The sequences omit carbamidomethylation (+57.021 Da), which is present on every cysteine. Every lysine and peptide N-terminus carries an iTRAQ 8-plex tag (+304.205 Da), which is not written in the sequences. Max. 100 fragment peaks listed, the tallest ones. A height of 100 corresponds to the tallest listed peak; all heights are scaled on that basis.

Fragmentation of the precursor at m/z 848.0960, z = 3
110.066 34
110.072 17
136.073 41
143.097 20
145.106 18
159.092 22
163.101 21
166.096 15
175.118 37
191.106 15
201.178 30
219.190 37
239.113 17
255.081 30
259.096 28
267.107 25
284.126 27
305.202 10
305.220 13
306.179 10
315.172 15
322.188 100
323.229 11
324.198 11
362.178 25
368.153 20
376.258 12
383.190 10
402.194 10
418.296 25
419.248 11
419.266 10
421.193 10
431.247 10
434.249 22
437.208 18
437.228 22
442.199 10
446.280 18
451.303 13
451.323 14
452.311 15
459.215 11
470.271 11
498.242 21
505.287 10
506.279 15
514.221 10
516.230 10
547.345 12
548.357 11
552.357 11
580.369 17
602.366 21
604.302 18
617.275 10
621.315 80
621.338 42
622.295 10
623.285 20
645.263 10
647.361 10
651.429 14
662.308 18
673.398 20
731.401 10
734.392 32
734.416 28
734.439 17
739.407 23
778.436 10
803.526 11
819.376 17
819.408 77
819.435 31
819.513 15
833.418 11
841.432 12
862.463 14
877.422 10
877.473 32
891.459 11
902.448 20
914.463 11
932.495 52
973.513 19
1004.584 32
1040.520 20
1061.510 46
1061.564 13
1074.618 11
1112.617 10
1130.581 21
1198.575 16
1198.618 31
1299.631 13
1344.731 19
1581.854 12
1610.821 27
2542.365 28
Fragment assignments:
- 175.118: y1+ +R
- 322.188: y2+ +F
- 437.208: y3+ +D
- 623.285: y5+ +AD
- 819.408: y7+ +PV
- 932.495: y8+ +L
- 1061.510: y9+ +E
- 1198.575: y10+ +H
- 1299.631: y11+ +T
- 419.248: b1+ +N
- 506.279: b2+ +S
- 621.315: b3+ +D
- 734.392: b4+ +I
- 1130.581: b8+
- 1344.731: b10+ +LT
- 1610.821: b12+ +HE
- 862.463: b13++ +L
- 914.463: y8-H2O+
- 368.153: int. THE
- 383.190: int. PVAD
- 110.072: imm(H)
Possible sequences: {"NSDILPEGLTHELPVADDFR": "99%"}
Modifications: only the fixed ones
Formula: C105[13C]7H176N29[15N]O37
Calculated mass: 2541.3018 Da
Matched intensity: 32%
Cleavages seen: 14 of 19
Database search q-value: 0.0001
Protein's organism: Arachis hypogaea
Residues whose order the peaks leave open: L5-G8, P14-V15, A16-D17

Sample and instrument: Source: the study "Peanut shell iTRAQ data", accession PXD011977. Taxonomy: Arachis hypogaea. The proteins underwent trypsin digestion. Instrument | TripleTOF 5600.